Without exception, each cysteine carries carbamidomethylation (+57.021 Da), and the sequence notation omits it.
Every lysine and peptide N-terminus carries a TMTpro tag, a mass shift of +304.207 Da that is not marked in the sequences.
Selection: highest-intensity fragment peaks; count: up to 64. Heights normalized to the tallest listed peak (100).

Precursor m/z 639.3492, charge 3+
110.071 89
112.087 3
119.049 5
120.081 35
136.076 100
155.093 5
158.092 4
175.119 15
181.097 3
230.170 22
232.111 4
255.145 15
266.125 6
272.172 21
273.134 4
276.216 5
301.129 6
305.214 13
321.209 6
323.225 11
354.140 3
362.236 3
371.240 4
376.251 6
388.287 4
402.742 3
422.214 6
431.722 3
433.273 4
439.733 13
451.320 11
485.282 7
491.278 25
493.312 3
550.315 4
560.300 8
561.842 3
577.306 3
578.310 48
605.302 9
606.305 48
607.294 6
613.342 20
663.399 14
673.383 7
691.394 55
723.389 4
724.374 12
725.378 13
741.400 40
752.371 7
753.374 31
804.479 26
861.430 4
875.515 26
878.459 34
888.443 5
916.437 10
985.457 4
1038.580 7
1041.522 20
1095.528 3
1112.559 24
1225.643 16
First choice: ADSILAYHQQNVPR (prob. 0.99)
PTMs: only the fixed ones
Formula: C78[13C]7H135N23[15N]2O25
Share of listed intensity explained: 71%
Backbone bonds with an ion: 13 of 13
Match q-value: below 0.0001
Measured neutral mass: 1915.026 Da
Marked peaks:
- 136.08: imm Y
- 110.07: imm H
- 691.39: b4
- 578.31: b3
- 741.40: y6
- 878.46: y7
- 875.52: b6
- 804.48: b5
- 491.28: b2
- 1112.56: y9
- 272.17: y2
- 1041.52: y8
- 613.34: y5
- 1225.64: y10
- 255.15: y2-NH3
- 175.12: y1
- 663.40: a4
- 439.73: y7++
- 305.21: cleaved tag
- 724.37: y6-NH3
- 560.30: b3-H2O
- 1038.58: b7
- 485.28: y4
- 673.38: b4-H2O
- 266.13: int. HQ
- 301.13: int. YH
- 376.25: b1
- 371.24: y3
- 273.13: int. YH-CO
- 158.09: y1-NH3
- 861.43: y7-NH3
- 550.32: a3
- 1095.53: y9-NH3
- 112.09: imm R-NH3

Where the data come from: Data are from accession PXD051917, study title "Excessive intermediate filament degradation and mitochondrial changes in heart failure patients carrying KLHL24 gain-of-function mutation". Source organism: Homo sapiens. The study asks how a gain-of-function mutation in the ubiquitin ligase adaptor KLHL24 causes heart failure. It compares patient-derived induced pluripotent stem cell cardiomyocytes carrying the mutation with gene-repaired isogenic controls by TMT proteomics, and patient left ventricle tissue with control tissue by label-free proteomics. The peptides result from digestion with trypsin. Instrument = Orbitrap Exploris 480; fragmentation = HCD.